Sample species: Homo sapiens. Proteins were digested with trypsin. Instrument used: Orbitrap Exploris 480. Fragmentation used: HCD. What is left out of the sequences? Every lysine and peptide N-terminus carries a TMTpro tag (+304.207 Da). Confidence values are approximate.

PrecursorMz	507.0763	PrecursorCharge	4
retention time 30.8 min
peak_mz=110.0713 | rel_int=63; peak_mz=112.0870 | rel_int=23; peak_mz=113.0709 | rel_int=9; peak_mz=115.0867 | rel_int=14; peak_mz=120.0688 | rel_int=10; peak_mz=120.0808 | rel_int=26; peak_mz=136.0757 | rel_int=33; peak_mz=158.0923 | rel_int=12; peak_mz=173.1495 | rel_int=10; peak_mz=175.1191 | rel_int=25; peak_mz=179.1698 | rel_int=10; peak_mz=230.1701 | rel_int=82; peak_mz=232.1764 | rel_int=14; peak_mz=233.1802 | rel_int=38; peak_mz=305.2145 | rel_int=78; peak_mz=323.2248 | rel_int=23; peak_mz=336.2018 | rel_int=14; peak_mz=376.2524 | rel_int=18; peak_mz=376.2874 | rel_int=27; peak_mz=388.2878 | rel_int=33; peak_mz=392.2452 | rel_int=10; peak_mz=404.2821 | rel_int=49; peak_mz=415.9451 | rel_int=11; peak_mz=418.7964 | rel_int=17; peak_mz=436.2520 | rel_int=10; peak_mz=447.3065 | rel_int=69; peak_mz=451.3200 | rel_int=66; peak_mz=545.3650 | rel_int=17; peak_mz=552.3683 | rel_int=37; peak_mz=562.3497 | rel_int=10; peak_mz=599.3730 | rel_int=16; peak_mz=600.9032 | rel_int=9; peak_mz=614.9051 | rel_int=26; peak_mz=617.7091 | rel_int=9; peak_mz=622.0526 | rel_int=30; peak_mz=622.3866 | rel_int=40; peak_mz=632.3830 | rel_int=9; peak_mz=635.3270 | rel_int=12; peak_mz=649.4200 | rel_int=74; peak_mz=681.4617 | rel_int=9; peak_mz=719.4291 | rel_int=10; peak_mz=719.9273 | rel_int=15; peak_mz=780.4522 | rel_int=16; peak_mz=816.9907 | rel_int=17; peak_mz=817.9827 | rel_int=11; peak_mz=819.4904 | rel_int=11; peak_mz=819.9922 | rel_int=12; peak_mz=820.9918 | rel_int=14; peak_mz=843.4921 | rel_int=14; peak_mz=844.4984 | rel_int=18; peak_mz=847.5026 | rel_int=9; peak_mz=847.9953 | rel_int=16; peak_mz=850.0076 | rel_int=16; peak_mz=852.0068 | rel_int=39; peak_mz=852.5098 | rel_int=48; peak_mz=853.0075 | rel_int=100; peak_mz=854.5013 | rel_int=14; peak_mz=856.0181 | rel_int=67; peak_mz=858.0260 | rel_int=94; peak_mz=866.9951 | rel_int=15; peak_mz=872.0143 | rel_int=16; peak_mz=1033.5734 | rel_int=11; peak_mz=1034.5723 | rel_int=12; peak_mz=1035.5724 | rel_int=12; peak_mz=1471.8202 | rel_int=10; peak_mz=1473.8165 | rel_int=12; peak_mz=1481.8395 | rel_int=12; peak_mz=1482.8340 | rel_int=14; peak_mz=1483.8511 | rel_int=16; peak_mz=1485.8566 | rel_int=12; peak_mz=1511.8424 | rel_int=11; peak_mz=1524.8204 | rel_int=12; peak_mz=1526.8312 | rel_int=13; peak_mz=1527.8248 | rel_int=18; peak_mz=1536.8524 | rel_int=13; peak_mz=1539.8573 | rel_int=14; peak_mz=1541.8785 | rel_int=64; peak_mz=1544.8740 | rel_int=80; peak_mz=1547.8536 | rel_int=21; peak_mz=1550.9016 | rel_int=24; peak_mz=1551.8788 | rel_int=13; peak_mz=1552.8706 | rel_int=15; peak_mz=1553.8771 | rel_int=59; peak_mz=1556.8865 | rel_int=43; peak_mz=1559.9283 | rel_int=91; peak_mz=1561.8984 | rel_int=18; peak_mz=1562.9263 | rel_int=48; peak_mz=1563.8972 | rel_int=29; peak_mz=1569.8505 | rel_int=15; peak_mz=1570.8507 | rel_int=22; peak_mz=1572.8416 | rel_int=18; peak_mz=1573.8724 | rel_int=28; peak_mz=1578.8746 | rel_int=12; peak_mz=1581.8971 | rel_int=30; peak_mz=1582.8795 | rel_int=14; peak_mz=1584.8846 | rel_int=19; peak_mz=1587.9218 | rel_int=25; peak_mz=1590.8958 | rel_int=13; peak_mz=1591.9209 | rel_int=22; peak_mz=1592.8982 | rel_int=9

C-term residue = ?
K = lysine.

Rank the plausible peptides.
VKGPVRMPTK (confident, 99%)

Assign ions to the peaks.
112.0870 imm(R-NH3)
305.2145 whole tag
376.2874 a1
404.2821 b1
415.9451 b6+++
418.7964 b2++
447.3065 b3++
451.3200 y1
545.3650 b5++
552.3683 y2
614.9051 b6-NH3++
649.4200 y3
780.4522 y4

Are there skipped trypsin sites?
Yes, 2; the enzyme did not cut after K2 and R6.

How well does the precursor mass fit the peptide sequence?
Compared with the calculated m/z (507.0760), the error amounts to +0.5 ppm.